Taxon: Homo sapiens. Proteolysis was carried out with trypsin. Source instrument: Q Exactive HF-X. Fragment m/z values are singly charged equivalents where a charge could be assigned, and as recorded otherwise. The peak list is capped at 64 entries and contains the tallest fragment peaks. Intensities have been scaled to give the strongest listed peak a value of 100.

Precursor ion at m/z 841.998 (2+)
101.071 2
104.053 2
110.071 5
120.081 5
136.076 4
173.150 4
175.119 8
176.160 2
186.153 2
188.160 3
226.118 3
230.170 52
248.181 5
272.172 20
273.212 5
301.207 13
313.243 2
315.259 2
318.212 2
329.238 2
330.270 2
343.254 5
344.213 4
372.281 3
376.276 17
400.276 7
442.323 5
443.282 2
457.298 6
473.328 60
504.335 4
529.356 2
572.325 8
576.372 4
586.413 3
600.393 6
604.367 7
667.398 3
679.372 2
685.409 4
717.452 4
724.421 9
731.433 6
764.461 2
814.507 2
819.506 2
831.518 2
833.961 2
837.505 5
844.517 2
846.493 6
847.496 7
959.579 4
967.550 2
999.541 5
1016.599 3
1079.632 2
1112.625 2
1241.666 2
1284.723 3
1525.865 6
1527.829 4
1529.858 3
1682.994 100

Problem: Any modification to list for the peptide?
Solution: Yes, it bears a TMT 6/10/11-plex tag on the N-terminus and a TMT 6/10/11-plex tag on K11.

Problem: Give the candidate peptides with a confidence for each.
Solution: (tmt)-AVGFLEIGYQK(tmt)
Certainty: 0.99
Could also be: n/a

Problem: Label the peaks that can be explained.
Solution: y1 +K(tmt) at 376.28, y2 +Q at 504.34, y3 +Y at 667.40, y4 +G at 724.42, y5 +I at 837.51, y7 +LE at 1079.63, b1 +(tmt)-A at 301.21, b2 +V at 400.28, b3 +G at 457.30, b4 +F at 604.37, b5 +L at 717.45, b6 +E at 846.49, b7 +I at 959.58, b8 +G at 1016.60, a1 at 273.21, a2 at 372.28, a4 at 576.37, parent at 1682.99, imm(Q) at 101.07, imm(F) at 120.08, imm(Y) at 136.08, whole tag at 230.17